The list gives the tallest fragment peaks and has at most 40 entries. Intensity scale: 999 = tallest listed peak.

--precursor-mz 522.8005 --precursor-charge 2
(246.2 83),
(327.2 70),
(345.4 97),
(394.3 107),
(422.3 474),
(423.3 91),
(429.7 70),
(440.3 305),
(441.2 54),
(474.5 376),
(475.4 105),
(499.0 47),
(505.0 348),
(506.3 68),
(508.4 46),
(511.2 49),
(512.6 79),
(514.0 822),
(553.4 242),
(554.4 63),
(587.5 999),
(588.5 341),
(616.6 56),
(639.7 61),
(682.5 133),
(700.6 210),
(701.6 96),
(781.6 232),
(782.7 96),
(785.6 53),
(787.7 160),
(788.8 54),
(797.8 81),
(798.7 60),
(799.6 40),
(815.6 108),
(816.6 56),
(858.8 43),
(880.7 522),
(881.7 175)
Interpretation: EGASLLEVVK
Match probability: 99%
Modified residues: none | Elemental formula: C46H81N11O16 | Precursor mass error: +0.2 ppm | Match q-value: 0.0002 | Observed mass: 1043.586 Da
Peak assignments: 246.2 is y2, 327.2 is b4-H2O, 345.4 is y3 or b4, 394.3 is y7 2+, 474.5 is y4, 475.4 is y4 iso1, 514.0 is p-H2O 2+, 553.4 is b6-H2O, 587.5 is y5, 588.5 is y5 iso1, 682.5 is b7-H2O, 700.6 is y6, 701.6 is y6 iso1, 781.6 is b8-H2O, 782.7 is b8-H2O iso1, 787.7 is y7, 788.8 is y7 iso1, 799.6 is b8, 858.8 is y8, 880.7 is b9-H2O, 881.7 is b9-H2O iso1

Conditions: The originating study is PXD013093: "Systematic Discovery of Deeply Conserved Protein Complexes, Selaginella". Species of origin: Selaginella moellendorffii. Conditions of this sample: run type: fraction series; material: green tissue; extract: native protein extract, size exclusion chromatography; fraction: SEC fraction 12. The proteins were cleaved with trypsin. The measurements were made on Orbitrap Fusion Lumos. Fragment m/z values are accurate only to about 0.5.